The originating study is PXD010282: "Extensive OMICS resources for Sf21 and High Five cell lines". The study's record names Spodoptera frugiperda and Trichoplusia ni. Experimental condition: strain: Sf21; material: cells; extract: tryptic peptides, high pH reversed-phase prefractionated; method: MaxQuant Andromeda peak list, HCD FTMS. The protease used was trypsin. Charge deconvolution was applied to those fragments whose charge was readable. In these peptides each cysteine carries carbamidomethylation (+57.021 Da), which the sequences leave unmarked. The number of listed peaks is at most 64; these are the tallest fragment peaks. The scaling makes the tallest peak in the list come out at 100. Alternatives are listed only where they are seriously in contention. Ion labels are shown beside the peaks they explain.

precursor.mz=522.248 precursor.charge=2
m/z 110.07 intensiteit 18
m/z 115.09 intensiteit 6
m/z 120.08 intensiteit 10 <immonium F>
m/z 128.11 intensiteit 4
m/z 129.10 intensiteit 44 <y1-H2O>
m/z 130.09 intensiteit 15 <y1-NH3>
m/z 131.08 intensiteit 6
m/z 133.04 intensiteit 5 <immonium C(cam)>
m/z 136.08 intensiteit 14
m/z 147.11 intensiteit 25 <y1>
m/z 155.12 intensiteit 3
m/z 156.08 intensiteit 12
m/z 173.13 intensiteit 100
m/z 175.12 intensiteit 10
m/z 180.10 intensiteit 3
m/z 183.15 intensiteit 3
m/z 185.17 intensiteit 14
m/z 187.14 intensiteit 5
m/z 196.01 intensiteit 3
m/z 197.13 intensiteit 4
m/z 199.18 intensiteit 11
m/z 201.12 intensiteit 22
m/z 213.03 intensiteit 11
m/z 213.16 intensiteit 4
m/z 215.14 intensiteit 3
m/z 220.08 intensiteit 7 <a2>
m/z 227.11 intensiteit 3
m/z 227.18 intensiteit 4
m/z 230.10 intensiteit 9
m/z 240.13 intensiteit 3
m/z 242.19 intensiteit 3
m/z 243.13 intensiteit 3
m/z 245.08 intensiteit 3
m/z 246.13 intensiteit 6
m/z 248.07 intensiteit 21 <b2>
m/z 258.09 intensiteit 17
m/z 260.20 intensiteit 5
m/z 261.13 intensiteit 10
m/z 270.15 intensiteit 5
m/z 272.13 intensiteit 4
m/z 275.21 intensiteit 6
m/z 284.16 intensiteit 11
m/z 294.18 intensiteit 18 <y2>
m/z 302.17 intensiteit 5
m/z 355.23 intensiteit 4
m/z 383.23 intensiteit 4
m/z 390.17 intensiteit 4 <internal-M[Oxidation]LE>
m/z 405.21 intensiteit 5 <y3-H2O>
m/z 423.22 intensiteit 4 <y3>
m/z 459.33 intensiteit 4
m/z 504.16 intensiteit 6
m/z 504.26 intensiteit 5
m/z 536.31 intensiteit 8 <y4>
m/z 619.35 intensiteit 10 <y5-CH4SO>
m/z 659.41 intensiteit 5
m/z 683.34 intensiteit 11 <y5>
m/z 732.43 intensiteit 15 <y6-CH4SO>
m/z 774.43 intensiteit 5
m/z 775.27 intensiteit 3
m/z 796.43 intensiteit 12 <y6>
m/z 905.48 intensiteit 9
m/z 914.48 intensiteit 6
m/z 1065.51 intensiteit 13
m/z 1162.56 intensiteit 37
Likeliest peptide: SCIM[Oxidation]LEFK
Confidence: high
Lower-ranked matches: none found
Chemical formula: C45H74N10O14S2
Share of listed intensity explained: 32%
Precursor neutral mass: 1042.481 Da
Order not fixed by the main ion series: S1-C2